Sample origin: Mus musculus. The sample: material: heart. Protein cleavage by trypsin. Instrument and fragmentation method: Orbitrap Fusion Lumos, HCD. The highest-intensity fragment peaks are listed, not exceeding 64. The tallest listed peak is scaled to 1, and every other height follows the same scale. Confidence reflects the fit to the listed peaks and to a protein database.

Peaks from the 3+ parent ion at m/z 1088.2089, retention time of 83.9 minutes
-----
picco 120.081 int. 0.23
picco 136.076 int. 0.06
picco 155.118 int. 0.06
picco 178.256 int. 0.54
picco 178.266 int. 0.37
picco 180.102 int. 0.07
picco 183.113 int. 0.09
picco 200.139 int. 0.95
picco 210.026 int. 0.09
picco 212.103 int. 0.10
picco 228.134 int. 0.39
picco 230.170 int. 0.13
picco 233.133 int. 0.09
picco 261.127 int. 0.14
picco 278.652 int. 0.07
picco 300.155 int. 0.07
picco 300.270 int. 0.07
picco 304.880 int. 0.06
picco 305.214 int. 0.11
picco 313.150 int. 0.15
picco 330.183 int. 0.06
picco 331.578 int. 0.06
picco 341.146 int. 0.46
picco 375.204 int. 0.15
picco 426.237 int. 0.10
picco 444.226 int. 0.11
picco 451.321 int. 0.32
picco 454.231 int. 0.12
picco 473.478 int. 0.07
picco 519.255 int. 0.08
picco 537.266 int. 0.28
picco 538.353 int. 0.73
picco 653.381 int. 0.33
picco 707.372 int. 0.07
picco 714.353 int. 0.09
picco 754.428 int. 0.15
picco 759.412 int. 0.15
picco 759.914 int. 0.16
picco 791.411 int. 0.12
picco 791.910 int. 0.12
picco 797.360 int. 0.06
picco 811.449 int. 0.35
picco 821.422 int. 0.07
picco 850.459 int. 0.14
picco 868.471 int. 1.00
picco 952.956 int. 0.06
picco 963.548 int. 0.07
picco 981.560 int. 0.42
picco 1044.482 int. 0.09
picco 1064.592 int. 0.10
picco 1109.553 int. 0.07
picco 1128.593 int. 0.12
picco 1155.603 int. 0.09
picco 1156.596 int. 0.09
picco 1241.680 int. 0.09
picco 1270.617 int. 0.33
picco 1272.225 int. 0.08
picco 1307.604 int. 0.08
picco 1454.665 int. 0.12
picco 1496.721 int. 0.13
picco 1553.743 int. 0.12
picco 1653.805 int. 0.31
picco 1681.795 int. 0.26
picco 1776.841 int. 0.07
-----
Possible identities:
1. NIFSFYLNRDPEGQPGGELM(ox)LGGTDSK(tmtpro) (prob. 95%)
Modifications: oxidation on M20 and a TMTpro tag on K27; Matched intensity: 72%; Bond coverage: 16 of 26; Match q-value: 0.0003; Precursor neutral mass: 3261.605 Da
Marked peaks: 868.471 = y(6); 200.139 = a(2); 538.353 = y(2); 341.146 = PGGE internal; 981.560 = y(7); 228.134 = b(2); 811.449 = y(5); 1270.617 = b(10); 653.381 = y(3); 451.321 = y(1); 1653.805 = a(14); 1681.795 = b(14); 120.081 = immonium F; 759.914 = y(13)-64^2 isotope; 759.412 = y(13)-64^2; 375.204 = b(3); 754.428 = y(4); 261.127 = LM(ox) internal; 850.459 = y(6)-18; 1496.721 = b(12); 791.910 = y(13)^2 isotope; 1128.593 = y(8); 454.231 = PGGEL internal; 791.411 = y(13)^2; 1553.743 = b(13); 305.214 = cleaved tag; 444.226 = b(4)-18; 212.103 = PGG internal; 1064.592 = y(8)-64; 233.133 = LM(ox)-28 internal; 1155.603 = b(9); 1241.680 = y(9); 963.548 = y(7)-18; 300.155 = GEL internal; 136.076 = immonium Y